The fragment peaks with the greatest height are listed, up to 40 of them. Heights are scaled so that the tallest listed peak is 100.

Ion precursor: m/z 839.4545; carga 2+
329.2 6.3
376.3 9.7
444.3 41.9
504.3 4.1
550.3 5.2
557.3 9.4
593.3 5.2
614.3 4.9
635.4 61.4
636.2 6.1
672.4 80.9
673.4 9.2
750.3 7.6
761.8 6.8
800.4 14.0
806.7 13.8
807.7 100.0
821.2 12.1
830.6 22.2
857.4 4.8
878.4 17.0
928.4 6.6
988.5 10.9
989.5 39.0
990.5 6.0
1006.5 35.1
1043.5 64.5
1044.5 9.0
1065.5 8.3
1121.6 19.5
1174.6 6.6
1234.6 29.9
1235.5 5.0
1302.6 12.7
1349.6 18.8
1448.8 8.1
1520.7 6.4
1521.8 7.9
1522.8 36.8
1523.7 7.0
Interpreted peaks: y1 +K(tmt) (376.3), y2 +Q (504.3), y3 +M (635.4), y4 +D (750.3), y5 +A (821.2), y6 +G (878.4), y7 +Q (1006.5), y8 +D (1121.6), y9 +I (1234.6), y10 +D (1349.6), b1 +(tmt)-V (329.2), b2 +D (444.3), b3 +I (557.3), b4 +D (672.4), b5 +Q (800.4), b6 +G (857.4), b7 +A (928.4), b8 +D (1043.5), b9 +M (1174.6), b10 +Q (1302.6), y7-H2O (988.5), y7-NH3 (989.5), precursor-H2O++ (830.6), y3 iso1 (636.2), b4 iso1 (673.4), y7-NH3 iso1 (990.5), b8 iso1 (1044.5), y9 iso1 (1235.5)
Assignment: (tmt)-VDIDQGADMQK(tmt)
Est. probability: 99%
Other candidates: -
Elemental formula: C65[13C]8H122N16[15N]2O24S | Error: +8.1 ppm | Intensity explained: 73% | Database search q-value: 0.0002 | Species: Homo sapiens | Neutral mass: 1676.894 Da | Order not fixed by the main ion series: none

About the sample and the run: The sample originates from Homo sapiens. Conditions of this sample: material: formalin-fixed paraffin-embedded tumour tissue; clinical group: soft tissue sarcoma; mixed: 10 sarcoma patient samples plus pooled reference; fraction: high-pH fraction 05. Digest: trypsin. Recorded with CID fragmentation (instrument: Orbitrap Fusion Lumos). Fragment masses are of low resolution, good to about 0.5 m/z.